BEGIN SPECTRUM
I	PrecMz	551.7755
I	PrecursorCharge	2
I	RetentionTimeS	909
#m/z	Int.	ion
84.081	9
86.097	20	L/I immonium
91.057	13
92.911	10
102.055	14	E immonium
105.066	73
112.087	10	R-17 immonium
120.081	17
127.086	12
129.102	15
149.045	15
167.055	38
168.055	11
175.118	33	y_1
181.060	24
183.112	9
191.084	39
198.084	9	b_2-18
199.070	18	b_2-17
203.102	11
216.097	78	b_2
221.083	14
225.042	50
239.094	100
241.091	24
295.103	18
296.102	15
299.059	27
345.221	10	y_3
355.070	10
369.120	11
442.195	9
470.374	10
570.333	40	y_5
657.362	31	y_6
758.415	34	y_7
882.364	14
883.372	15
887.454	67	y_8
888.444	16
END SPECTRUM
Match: SQETSPQGLR
Confidence: 0.99
Mods: none; Monoisotopic mass: 1101.5415 Da; Precursor mass error: -4.5 ppm; Matched intensity: 37%; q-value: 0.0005; Organism: Nitrospira moscoviensis; Order taken from the database: S1-Q2, P6-Q7, G8-L9

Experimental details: Derived from Nitrospira moscoviensis. Sample conditions: run type: fraction series; strain: M-1; genome: NZ_CP011801.1; material: cells; medium: NOB mineral salts medium with nitrite; setting: membrane bioreactor, steady state; extract: soluble protein fraction, high pH reversed-phase fractionated; fraction: high pH fraction 1. The sample was digested using trypsin. The measurements were made on Q Exactive.